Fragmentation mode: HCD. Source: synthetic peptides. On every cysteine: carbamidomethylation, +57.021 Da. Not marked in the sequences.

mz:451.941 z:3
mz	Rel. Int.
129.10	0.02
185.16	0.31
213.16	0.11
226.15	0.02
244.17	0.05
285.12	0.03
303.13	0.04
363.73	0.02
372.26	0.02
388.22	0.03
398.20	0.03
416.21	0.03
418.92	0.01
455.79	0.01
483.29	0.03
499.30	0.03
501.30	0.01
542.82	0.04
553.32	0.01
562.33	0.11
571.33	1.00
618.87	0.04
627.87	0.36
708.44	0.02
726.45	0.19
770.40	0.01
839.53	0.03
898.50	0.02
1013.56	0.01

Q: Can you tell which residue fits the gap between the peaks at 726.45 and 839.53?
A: For a gap of 113.08, the match is leucine or isoleucine (L/I), with residue mass 113.08.

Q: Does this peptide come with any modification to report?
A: The answer is no.

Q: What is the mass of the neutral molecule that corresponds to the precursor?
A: In daltons, 1352.801, from (m/z − 1.00728) × 3.

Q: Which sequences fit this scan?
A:
  VLGSSALPKEKPK - 99%

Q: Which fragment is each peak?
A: y1-H2O 129.10, a2 185.16, b2 213.16, y2-H2O 226.15, y2 244.17, int GSSA 303.13, y6++ 363.73, y3 372.26, y12+++ 418.92, y8++ 455.79, y4-H2O 483.29, y9++ 499.30, y4 501.30, y10++ 542.82, y11-H2O++ 562.33, y11++ 571.33, y12-H2O++ 618.87, y12++ 627.87, y6-H2O 708.44, y6 726.45, y7 839.53